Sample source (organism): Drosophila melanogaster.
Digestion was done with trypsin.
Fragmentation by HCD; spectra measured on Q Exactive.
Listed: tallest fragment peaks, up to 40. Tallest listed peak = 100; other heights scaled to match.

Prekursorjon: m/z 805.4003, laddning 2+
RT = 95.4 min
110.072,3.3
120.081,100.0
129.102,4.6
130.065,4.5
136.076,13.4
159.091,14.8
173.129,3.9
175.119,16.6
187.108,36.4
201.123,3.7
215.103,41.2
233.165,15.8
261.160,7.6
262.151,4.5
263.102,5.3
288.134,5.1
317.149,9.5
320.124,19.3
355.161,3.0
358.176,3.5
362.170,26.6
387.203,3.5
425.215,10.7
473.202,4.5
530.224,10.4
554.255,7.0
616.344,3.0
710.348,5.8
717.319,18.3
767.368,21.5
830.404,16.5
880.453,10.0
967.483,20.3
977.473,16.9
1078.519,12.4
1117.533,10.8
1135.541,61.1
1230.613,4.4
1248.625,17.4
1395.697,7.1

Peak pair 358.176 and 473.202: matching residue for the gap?
Subtraction gives 115.026, which matches the residue mass of aspartate (D) (115.027).

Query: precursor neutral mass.
Taking the proton mass 1.00728 off the m/z and then multiplying by 2 gives 1608.786 Da.

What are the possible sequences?
[-17.0265]-QVFDGLSLGGSYLDR, probability 99%

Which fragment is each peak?
immonium F 120.081, immonium Y 136.076, y1 175.119, internal FDG 320.124, b3 358.176, internal VFD 362.170, b4 473.202, b5 530.224, y6 710.348, y7 767.368, y8 880.453, y9 967.483